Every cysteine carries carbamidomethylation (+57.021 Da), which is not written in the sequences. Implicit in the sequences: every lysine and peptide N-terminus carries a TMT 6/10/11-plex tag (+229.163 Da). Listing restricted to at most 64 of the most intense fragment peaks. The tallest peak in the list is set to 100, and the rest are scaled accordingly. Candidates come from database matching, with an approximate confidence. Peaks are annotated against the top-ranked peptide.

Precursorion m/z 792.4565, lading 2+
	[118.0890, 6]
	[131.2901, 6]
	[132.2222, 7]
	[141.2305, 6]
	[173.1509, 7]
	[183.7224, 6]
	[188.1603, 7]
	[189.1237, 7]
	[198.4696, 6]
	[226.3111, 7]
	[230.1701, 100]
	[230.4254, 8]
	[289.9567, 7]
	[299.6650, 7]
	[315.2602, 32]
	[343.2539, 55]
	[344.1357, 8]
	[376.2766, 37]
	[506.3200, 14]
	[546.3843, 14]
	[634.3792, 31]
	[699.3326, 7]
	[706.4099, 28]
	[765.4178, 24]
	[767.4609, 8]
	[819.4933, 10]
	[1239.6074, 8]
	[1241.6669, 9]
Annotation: {"y1": 376.2766, "y3": 546.3843, "y4": 706.4099, "y5": 819.4933, "y8": 1241.6669, "b1": 343.2539, "b2": 506.3200, "b3": 634.3792, "b4": 765.4178, "a1": 315.2602, "whole tag": 230.1701}
Possible peptides:
  LYQMLCGIK, almost certain, 99%
Modified residues: only the fixed ones; Formula: C66[13C]8H124N14[15N]2O17S2; Calculated mass: 1582.8981 Da; Precursor error: +0.2 ppm; Matched intensity: 75%; Bond coverage: 7 of 8; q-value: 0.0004; Observed mass: 1582.898 Da; Cleavage: one end was not made by the enzyme; Order not fixed by the main ion series: G7-I8

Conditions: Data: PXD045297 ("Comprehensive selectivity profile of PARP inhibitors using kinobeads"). Material from Homo sapiens was analysed. Conditions of this sample: material: lysate mix of HEK293, K-562, HepG2 cells and placenta; method: kinobeads pull-down, TMT labelled. Protease: trypsin.